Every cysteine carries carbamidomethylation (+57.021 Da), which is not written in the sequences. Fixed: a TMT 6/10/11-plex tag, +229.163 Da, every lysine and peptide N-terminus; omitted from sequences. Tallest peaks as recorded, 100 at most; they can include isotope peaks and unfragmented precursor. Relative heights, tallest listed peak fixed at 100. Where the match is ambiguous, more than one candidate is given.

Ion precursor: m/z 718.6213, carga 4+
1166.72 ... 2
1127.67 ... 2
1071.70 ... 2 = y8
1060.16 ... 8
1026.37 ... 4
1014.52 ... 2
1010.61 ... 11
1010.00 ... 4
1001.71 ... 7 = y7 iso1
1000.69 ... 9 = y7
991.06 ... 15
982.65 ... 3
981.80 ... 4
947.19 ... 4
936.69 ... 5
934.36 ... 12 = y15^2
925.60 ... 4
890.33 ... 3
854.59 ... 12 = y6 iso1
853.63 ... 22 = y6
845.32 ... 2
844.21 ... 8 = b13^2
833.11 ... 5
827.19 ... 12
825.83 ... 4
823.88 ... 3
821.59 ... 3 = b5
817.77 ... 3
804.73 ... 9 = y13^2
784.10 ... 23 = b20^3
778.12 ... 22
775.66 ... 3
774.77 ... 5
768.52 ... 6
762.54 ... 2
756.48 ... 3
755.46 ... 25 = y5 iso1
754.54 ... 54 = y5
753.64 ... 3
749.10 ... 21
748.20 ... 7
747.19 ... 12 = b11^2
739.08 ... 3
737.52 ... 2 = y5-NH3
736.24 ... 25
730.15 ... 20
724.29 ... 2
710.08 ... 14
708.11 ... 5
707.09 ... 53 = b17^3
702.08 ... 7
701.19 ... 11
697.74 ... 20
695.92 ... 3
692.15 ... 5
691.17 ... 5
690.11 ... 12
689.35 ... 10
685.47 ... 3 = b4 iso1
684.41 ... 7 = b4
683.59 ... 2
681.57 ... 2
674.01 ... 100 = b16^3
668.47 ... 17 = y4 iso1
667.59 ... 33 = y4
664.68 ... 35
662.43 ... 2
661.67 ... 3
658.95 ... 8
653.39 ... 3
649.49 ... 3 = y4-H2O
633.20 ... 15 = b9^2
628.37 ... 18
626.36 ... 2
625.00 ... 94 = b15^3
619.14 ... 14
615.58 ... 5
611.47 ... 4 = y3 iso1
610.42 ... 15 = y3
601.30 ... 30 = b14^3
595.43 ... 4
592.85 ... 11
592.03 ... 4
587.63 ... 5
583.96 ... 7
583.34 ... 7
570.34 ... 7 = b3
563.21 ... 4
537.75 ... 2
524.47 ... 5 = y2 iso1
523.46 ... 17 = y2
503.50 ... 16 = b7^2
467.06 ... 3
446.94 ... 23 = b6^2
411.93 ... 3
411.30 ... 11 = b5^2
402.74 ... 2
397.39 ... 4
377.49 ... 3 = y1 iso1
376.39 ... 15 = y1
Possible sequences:
1. NPENHALCVLN(+0.98)GHNAFVSGSFK | 85%
2. NPENHALCVLNGHN(+0.98)AFVSGSFK | 10%
Too few site-determining ions to place the modification firmly.
Molecular formula: C121[13C]8H197N33[15N]2O37S
Backbone bonds with an ion: 16 of 21
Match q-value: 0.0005
Protein match: General transcription factor 3C polypeptide 3 (GTF3C3, Q9Y5Q9)

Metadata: The sample derives from Homo sapiens. Conditions of this sample: run type: fraction series; strain: Jurkat; material: cells; health: T-cell acute lymphoblastic leukemia cell line; time: 4 hours; tmt channels: vehicle (DMSO) x3, ALV1 1 µM, ALV2 1 µM; fraction: 17. Cleaved with trypsin. Spectra were recorded on Orbitrap Fusion Lumos using CID fragmentation. Expect fragment mass errors of up to 0.5 m/z.